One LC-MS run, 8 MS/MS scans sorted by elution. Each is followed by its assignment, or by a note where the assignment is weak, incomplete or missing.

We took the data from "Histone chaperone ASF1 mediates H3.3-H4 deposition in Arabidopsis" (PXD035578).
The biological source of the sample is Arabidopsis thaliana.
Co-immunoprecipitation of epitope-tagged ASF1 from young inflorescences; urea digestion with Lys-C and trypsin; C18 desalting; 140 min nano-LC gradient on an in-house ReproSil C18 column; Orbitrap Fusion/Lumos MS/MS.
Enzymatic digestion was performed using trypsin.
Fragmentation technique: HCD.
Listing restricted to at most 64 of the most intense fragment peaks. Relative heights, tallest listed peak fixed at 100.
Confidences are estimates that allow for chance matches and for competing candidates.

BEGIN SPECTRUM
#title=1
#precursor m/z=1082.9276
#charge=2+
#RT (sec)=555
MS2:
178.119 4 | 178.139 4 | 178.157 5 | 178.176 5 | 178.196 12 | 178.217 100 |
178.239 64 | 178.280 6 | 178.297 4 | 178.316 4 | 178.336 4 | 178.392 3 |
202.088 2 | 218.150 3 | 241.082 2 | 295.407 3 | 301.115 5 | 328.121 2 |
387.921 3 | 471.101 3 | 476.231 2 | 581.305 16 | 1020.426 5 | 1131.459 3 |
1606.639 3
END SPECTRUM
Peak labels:
ion	m/z
y2	218.150
b3	301.115
y4	476.231
y9	1020.426
y10-NH3	1131.459
Matches: {"NGEEETQNDQSNNNDEEAK": "90%"}

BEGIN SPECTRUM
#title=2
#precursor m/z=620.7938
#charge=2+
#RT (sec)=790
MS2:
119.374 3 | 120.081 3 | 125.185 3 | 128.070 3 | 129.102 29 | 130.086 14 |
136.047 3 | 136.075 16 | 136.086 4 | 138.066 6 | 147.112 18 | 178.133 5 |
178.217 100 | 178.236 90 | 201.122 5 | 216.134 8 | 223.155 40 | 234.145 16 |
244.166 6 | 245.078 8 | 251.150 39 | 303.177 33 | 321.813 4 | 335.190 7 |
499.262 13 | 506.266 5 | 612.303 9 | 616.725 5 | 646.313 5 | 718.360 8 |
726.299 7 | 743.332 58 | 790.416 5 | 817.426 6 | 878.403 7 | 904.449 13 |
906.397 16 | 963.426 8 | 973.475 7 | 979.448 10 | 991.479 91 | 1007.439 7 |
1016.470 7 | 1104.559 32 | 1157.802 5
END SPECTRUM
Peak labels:
ion	m/z
y1-H2O	129.102
y1-NH3	130.086
immonium Y	136.075
y1	147.112
y2-H2O	216.134
y2	234.145
y3	335.190
b4	499.262
b6-NH3	726.299
b6	743.332
a7	878.403
b7	906.397
a8	979.448
b8	1007.439
Matches: {"RLNDEDYTSK": "90%"}

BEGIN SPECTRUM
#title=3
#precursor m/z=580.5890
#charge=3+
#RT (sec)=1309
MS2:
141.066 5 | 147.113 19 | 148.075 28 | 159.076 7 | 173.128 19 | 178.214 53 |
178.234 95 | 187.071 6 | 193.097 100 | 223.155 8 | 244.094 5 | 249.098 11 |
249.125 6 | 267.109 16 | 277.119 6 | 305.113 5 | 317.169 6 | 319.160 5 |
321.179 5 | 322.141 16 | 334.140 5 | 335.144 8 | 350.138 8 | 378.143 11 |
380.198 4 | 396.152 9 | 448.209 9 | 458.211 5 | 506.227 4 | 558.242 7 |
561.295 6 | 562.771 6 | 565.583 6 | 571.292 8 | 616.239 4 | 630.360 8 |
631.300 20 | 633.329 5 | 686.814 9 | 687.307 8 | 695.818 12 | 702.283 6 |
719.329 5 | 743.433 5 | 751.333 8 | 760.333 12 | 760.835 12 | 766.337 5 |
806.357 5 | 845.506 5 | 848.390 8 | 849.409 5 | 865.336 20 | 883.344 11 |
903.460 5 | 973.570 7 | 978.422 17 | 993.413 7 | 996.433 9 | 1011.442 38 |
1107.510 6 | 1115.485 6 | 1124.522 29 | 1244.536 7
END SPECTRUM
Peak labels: none made
Matches: unknown

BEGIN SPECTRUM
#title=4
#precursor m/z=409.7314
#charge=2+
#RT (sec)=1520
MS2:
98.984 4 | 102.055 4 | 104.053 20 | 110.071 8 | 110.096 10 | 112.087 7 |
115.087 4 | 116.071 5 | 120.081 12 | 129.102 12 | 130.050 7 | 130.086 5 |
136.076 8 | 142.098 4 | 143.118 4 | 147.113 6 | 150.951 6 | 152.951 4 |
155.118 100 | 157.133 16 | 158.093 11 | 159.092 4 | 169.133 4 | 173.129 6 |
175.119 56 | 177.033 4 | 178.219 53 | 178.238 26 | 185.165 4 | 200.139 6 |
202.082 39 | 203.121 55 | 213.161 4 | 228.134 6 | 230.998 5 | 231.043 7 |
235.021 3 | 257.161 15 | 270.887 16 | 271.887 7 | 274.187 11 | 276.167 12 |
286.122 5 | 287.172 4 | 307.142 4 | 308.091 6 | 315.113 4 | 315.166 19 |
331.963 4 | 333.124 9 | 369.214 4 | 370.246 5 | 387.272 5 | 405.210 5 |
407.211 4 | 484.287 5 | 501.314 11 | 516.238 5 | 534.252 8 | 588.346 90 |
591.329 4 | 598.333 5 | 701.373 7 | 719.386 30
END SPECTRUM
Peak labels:
ion	m/z
immonium M	104.053
immonium R-NH3	112.087
y1-NH3	158.093
y1	175.119
a2	203.121
y2-NH3	257.161
y2	274.187
internal MSN-H2O	315.113
internal SNI	315.166
internal MSN	333.124
y3-NH3	370.246
y3	387.272
y4-NH3	484.287
y4	501.314
y5	588.346
y6-H2O	701.373
y6	719.386
Matches: {"VMSNIVR": "95%"}

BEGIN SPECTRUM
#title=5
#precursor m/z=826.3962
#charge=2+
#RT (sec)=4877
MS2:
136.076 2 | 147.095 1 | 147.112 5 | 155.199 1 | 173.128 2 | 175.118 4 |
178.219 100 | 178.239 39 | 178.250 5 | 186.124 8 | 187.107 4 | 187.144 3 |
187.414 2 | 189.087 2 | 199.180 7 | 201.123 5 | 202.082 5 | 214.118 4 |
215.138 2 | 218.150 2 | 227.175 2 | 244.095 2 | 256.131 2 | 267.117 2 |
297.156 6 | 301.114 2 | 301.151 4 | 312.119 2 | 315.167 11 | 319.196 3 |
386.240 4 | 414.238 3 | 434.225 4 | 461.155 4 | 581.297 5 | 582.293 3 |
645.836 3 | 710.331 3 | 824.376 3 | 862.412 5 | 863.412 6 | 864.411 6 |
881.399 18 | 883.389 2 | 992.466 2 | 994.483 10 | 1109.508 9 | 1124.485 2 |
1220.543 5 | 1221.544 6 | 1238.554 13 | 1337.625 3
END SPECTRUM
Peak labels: none made
Matches: no confident match

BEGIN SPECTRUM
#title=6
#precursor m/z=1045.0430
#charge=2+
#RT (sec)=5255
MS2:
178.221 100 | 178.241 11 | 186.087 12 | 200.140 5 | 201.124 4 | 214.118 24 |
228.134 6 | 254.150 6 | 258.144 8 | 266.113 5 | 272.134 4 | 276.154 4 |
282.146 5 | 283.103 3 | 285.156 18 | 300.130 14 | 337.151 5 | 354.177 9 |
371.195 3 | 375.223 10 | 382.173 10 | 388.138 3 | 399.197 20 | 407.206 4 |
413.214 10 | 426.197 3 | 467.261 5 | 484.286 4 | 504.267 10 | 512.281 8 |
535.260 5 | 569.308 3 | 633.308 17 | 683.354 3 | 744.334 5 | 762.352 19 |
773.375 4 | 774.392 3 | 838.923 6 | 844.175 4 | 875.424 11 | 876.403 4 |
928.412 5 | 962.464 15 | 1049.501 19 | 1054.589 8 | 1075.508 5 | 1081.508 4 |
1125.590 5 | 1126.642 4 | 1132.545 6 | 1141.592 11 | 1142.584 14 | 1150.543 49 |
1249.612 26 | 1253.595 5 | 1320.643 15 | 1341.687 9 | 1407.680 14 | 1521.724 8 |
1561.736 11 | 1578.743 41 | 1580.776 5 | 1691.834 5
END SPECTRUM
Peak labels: none made
Matches: unidentified

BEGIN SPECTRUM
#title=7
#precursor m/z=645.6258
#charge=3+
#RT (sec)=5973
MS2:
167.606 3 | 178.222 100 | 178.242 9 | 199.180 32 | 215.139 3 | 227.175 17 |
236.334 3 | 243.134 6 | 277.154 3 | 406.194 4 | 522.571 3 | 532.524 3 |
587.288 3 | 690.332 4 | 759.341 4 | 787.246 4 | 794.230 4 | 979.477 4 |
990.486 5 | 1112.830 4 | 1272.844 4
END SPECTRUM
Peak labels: none made
Matches: not identified

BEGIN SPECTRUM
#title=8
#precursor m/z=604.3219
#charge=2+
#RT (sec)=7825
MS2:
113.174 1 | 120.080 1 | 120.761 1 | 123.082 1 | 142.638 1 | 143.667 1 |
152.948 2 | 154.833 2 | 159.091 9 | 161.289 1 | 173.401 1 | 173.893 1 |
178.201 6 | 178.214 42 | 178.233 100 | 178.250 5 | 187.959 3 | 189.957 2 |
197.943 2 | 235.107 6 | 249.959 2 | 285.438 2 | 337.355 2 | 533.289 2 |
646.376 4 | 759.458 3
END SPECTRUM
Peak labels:
ion	m/z
immonium F	120.080
immonium W	159.091
a2	235.107
y5	533.289
y6	646.376
y7	759.458
Matches: {"DFWLLSAVEK": "70%"}